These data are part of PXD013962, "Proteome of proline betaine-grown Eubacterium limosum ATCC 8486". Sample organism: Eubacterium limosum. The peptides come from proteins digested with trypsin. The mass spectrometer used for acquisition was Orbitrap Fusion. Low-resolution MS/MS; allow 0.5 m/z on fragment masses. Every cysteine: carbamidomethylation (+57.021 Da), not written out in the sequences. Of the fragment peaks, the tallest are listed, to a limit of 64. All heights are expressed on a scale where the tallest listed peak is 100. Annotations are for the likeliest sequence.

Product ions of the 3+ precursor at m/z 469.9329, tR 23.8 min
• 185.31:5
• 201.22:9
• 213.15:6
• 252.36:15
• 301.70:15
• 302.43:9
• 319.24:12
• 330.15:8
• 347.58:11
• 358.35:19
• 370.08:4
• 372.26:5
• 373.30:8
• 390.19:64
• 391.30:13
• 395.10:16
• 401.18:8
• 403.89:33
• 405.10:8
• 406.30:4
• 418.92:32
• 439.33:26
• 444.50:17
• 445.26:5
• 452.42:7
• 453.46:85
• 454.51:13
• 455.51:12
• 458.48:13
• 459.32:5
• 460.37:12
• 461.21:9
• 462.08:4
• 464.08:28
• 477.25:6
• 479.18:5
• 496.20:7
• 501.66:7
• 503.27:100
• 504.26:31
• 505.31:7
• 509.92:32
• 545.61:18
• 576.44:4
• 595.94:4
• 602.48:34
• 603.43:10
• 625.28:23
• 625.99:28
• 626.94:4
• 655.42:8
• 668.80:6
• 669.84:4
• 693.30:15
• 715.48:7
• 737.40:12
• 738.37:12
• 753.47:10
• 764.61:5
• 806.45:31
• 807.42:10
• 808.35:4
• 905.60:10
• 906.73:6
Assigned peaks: {"319.24": "y(3) +TAK", "390.19": "y(4) +A", "503.27": "y(5) +L", "252.36": "y(5)++", "602.48": "y(6) +V", "301.70": "y(6)++", "715.48": "y(7) +L", "358.35": "y(7)++", "625.28": "y(11)++", "668.80": "y(12)++ +S", "401.18": "b(4)", "693.30": "b(6) +YE", "347.58": "b(6)++", "806.45": "b(7) +L", "403.89": "b(7)++", "905.60": "b(8) +V", "453.46": "b(8)++", "509.92": "b(9)++ +L", "545.61": "b(10)++ +A", "595.94": "b(11)++ +T", "372.26": "y(4)-H2O", "201.22": "b(4)++ or y(2)-NH3", "464.08": "precursor-H2O+++", "391.30": "y(4) isotope", "603.43": "y(6) isotope", "807.42": "b(7) isotope", "906.73": "b(8) isotope"}
First choice: ASNKYELVLATAK
ID confidence: near certain, 99%
Precursor error: -0.0 ppm | Share of listed intensity explained: 62% | Order taken from the database: N3-K4, Y5-E6, A12-K13